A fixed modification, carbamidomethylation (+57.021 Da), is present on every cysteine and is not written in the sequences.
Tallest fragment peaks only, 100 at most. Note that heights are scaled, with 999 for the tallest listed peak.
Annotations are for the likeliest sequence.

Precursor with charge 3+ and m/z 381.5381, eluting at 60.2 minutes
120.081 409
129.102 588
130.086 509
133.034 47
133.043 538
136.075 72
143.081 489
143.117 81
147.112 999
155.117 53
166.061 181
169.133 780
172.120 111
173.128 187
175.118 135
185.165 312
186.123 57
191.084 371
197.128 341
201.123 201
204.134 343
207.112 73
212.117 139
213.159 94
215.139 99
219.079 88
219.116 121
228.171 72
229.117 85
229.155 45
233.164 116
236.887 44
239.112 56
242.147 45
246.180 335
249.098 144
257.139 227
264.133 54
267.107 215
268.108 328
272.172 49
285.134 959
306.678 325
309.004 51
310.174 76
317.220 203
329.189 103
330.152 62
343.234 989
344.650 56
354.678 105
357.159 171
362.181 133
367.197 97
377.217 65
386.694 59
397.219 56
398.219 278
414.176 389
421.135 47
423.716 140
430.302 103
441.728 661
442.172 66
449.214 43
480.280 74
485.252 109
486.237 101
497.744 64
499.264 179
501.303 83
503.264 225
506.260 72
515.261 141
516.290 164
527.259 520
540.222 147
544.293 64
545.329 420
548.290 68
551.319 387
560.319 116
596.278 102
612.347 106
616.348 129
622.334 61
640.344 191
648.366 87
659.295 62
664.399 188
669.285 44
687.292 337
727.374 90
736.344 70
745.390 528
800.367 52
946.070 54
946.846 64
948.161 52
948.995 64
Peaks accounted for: 147.112 = y1 | 343.234 = y3 | 441.728 = y7²⁺ | 129.102 = y1-H2O | 133.043 = Imm-C(cam) | 745.390 = y6 | 527.259 = b4 | 130.086 = y1-NH3 | 120.081 = Imm-F | 414.176 = internal FHE | 246.180 = y2 | 398.219 = b3 | 503.264 = y4 | 640.344 = b5 | 499.264 = a4 | 357.159 = internal CPV | 540.222 = internal HELC | 515.261 = y8²⁺ | 616.348 = y5 | 233.164 = a2 | 172.120 = y3²⁺ | 485.252 = y4-H2O | 612.347 = a5 | 486.237 = y4-NH3 | 727.374 = y6-H2O | 506.260 = y8-H2O²⁺ | 228.171 = y2-H2O | 622.334 = b5-H2O | 264.133 = b4²⁺ | 800.367 = b6 | 229.155 = y2-NH3 | 449.214 = b7²⁺
Ranked matches:
1. LFHELCPVK: near certain, 99%
PTMs: only the fixed ones
Molecular formula: C53H83N13O13S
Precursor mass error: -2.6 ppm
Explained intensity: 46%
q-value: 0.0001
Protein: DnaJ homolog subfamily C member 16 (DNAJC16, Q9Y2G8)
Residues: 370-378
Taxon: Homo sapiens

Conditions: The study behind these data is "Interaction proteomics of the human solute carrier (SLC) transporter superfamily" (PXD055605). Organism of origin: Homo sapiens. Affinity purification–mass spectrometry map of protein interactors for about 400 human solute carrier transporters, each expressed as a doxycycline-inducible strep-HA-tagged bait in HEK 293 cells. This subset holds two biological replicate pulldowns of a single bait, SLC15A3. Recorded for this sample: strain: HEK 293 Jump In T-REx; material: cells; genotype: overexpression of strep-HA-tagged SLC15A3; treatment: doxycycline induction; dose: 1 µg/mL doxycycline; time: 24 h induction; medium: high-glucose DMEM with 10% FBS; extract: StrepTactin affinity purification. Proteins were cut into peptides with trypsin. The spectra come from Q Exactive, and fragmentation was by HCD.